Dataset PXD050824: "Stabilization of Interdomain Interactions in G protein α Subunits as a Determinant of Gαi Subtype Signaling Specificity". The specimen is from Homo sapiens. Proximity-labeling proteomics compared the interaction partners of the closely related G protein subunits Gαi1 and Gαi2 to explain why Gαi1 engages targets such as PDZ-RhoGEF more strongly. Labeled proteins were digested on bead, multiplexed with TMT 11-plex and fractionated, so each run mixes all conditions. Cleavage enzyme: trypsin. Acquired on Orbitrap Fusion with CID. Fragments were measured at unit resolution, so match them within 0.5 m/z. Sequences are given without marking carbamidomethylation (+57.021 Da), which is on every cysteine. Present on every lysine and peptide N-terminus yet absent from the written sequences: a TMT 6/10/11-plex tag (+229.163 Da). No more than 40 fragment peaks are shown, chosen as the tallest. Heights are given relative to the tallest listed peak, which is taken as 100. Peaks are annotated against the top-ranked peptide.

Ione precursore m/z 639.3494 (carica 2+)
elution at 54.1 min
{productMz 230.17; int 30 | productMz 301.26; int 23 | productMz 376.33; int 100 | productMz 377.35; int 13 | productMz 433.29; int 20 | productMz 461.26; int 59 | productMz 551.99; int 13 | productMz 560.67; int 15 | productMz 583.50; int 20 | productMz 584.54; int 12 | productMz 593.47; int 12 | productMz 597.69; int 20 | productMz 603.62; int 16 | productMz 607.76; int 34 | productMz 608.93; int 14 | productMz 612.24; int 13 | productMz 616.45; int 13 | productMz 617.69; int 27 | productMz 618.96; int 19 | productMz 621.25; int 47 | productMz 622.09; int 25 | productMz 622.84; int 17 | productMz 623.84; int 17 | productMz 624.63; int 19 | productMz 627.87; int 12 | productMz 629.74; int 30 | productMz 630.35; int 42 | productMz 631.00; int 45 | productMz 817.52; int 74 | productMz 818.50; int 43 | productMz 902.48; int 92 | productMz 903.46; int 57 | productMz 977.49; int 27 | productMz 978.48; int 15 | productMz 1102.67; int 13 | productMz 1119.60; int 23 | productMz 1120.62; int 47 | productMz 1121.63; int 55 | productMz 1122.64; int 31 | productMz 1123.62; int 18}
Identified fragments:
301.26  b1
376.33  y1
377.35  y1 M+1
433.29  a2
461.26  b2
630.35  precursor-H2O(2+)
817.52  y5
818.50  y5 M+1
902.48  b6
903.46  b6 M+1
977.49  y6
978.48  y6 M+1
Interpretation: ACPQTDK
Confidence in the match: 85%
Backbone bonds with an ion: 3 of 6